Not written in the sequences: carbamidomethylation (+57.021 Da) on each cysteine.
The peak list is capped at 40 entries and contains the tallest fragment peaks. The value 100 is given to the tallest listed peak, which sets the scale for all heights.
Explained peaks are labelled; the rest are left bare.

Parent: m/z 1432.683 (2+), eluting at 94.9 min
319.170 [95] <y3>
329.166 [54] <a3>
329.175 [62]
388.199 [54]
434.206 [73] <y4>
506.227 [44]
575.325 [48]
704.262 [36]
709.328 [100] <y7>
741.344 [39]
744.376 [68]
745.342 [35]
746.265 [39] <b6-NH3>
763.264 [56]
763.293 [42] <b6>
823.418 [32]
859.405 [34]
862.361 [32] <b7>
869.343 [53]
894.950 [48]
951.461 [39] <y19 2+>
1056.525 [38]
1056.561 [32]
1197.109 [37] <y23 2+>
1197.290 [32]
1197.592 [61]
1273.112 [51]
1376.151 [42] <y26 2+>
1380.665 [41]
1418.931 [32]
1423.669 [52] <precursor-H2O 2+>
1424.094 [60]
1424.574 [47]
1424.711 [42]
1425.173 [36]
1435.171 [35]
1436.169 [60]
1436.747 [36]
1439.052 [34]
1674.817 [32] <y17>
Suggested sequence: [Acetyl]-AGWDQYVTNLTSQGITHAGIFGADGSR [90%]
Intensity explained: 34%; Cleavages seen: 9 of 26; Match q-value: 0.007; Precursor neutral mass: 2863.351 Da; Order not shown by the fragments: G2-D4, Q5-Y6, N9-L10, T11-I20, F21-A23, G25-R27

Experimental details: Species sampled: Adineta vaga. Sample conditions: material: whole animal soluble protein extract. Proteins were cut into peptides with trypsin. Instrument for these spectra: timsTOF Pro.